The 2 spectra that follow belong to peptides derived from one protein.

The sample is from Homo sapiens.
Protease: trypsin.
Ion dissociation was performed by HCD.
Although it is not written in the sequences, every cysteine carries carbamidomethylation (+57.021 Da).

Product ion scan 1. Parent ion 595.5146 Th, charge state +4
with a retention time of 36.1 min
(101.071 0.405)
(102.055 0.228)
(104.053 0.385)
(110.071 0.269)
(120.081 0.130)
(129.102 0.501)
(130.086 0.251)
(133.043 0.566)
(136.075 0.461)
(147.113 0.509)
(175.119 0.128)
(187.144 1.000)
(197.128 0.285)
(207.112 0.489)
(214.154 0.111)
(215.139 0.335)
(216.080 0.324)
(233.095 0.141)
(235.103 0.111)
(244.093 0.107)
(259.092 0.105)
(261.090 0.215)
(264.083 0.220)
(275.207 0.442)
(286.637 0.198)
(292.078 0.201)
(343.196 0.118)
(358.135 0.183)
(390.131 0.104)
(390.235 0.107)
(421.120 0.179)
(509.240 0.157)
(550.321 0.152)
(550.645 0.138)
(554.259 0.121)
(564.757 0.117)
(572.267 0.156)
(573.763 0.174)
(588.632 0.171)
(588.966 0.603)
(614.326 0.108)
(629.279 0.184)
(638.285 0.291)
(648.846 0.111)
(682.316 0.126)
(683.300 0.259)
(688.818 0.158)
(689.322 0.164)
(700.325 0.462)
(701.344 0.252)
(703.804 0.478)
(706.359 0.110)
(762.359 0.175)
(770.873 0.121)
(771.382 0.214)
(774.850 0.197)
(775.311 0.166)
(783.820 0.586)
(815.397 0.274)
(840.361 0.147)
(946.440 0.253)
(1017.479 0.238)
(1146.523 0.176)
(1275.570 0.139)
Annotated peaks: {"y1": 147.113, "y2": 275.207, "y3": 390.235, "y5": 614.326, "y7": 815.397, "y8": 946.440, "y9": 1017.479, "y9++": 509.240, "y10": 1146.523, "y10++": 573.763, "y11": 1275.570, "y11++": 638.285, "y12++": 703.804, "y13++": 783.820, "y14++": 840.361, "b2": 215.139, "b3": 343.196, "b5": 572.267, "b6": 700.325, "y1-H2O": 129.102, "y1-NH3": 130.086, "y10-H2O++": 564.757, "y11-H2O++": 629.279, "y13-NH3++": 775.311, "b2-H2O": 197.128, "b5-H2O": 554.259, "b6-H2O": 682.316, "b6-NH3": 683.300, "a2": 187.144, "int(ME-CO)": 233.095, "int(QD)": 244.093, "int(EE)": 259.092, "int(ME)": 261.090, "int(CM-CO)": 264.083, "int(CM)": 292.078, "int(QDN)": 358.135, "int(MEE)": 390.131, "int(CME)": 421.120, "imm Q": 101.071, "imm E": 102.055, "imm M": 104.053, "imm H": 110.071, "imm C(cam)": 133.043}
Peptide matches: {"TLQDNQLCMEEAMNSSHDKK": "high, 99%"}

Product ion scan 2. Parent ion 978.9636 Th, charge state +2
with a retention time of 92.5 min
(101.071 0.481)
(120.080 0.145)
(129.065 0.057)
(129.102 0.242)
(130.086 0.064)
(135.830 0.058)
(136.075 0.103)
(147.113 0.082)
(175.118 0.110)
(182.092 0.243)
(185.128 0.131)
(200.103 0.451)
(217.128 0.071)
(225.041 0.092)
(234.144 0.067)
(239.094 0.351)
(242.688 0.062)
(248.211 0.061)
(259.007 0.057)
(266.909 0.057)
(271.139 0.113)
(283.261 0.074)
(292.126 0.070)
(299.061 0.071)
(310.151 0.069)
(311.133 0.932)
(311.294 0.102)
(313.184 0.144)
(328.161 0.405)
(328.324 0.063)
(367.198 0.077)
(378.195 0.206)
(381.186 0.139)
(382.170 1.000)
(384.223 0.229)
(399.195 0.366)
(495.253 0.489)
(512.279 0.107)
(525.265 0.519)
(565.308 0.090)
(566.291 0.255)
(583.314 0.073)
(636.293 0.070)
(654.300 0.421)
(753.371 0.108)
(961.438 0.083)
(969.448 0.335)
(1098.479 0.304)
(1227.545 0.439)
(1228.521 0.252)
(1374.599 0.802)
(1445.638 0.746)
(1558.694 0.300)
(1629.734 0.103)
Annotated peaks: {"y1": 147.113, "y2": 234.144, "y4": 378.195, "y5": 525.265, "y6": 654.300, "y7": 753.371, "y9": 969.448, "y10": 1098.479, "y11": 1227.545, "y12": 1374.599, "y13": 1445.638, "y14": 1558.694, "y15": 1629.734, "b2": 200.103, "b3": 328.161, "b4": 399.195, "b5": 512.279, "b6": 583.314, "y1-H2O": 129.102, "y1-NH3": 130.086, "y6-H2O": 636.293, "b2-H2O": 182.092, "b3-H2O": 310.151, "b3-NH3": 311.133, "b4-H2O": 381.186, "b4-NH3": 382.170, "b5-NH3": 495.253, "b6-H2O": 565.308, "b6-NH3": 566.291, "a1": 101.071, "int(AL)": 185.128, "int(AQA)": 271.139, "int(FGS)": 292.126, "int(QAL)": 313.184, "int(AQAL)": 384.223, "imm F": 120.080}
Peptide matches: {"QAQALAFEESEVEFGSSK": "high, 99%"}

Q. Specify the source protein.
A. Polyamine-modulated factor 1-binding protein 1 (PMFBP1, Q8TBY8).

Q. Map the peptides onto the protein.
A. TLQDNQLCMEEAMNSSHDKK (39-58), QAQALAFEESEVEFGSSK (59-76).

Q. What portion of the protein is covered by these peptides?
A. Sequence coverage: 38/1007 residues, 4%.